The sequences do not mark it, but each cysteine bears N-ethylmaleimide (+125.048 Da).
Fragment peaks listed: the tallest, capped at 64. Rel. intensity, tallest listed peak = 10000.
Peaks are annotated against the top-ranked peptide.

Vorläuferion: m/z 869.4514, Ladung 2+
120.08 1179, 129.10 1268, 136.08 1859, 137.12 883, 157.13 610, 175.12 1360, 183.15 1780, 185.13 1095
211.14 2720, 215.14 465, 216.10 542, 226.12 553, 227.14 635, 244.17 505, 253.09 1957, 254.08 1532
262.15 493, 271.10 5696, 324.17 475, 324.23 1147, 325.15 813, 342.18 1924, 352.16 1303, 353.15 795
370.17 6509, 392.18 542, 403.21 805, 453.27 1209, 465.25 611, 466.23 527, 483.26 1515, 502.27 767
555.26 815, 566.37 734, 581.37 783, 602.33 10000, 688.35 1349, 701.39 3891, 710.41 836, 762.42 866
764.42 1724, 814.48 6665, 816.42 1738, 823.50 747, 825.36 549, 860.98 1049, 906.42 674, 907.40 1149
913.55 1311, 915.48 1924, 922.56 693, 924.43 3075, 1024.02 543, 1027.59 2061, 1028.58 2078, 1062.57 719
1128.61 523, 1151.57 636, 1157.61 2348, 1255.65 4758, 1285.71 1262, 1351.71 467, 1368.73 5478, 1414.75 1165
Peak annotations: -
Suggested sequence: no confident match
Observed mass: 1736.888 Da

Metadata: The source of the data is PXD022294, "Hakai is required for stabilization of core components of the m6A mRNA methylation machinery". The biological material was derived from Drosophila melanogaster. The sample: strain: S2R+; material: cells; silac mix: Hakai knockdown (heavy) vs lacZ control knockdown (light), forward. Enzymatic digestion was performed using trypsin. Fragmentation: HCD; instrument: Q Exactive Plus.